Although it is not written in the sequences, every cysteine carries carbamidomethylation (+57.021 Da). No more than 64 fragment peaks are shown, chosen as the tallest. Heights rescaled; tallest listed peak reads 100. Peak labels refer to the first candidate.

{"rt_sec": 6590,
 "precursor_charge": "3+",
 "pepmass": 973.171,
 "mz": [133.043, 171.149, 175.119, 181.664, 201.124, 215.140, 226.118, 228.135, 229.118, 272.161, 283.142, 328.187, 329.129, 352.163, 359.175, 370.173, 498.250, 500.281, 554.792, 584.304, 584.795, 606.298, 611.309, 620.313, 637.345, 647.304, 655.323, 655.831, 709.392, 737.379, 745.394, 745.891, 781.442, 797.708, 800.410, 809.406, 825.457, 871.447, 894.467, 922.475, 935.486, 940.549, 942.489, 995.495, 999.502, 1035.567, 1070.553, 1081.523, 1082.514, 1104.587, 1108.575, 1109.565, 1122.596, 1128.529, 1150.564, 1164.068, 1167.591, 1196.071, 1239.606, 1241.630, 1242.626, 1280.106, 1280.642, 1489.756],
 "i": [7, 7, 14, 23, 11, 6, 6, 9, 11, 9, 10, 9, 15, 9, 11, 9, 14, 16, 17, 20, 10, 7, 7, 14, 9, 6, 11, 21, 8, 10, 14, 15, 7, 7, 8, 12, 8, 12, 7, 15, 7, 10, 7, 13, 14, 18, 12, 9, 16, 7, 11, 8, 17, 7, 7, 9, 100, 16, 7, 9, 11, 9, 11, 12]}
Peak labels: y11+ (1167.591) | b12++ (655.831) | y11++ (584.304) | b10++ (554.792) | y14-H2O++ (745.891) | y9+ (999.502) | y1+ (175.119) | b9++ (498.250) | b11++ (620.313) | b9+ (995.495) | b10+ (1108.575) | internal GPQ (283.142) | internal VLD (328.187) | b11-H2O++ (611.309) | b11+ (1239.606) | y11-NH3+ (1150.564) | y8+ (942.489) | b4-NH3++ (226.118)
Peptide: VRPDLDGNQIMAVLDIPAGPQVGEAWR
Confidence in the match: strong
Mods: none | Molecular formula: C128H205N37O39S | Theoretical neutral mass: 2916.4916 Da | Matched intensity: 39% | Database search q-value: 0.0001 | Source protein: Probable poly(A) polymerase PcnA (Polynucleotide adenylyltransferase) (NTP polymerase) (RNA adenylating enzyme) (Poly(A) polymerase) (pcnA, L7N672) | Species: Mycobacterium tuberculosis | Measured neutral mass: 2916.491 Da | Order not fixed by the main ion series: V1-Q9, V13-I16, P17-A18, P20-W26

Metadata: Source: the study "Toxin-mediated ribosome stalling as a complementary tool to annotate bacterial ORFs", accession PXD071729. Source species: Mycobacterium tuberculosis H37Rv. Enzyme: trypsin. Spectra were acquired on Orbitrap Eclipse.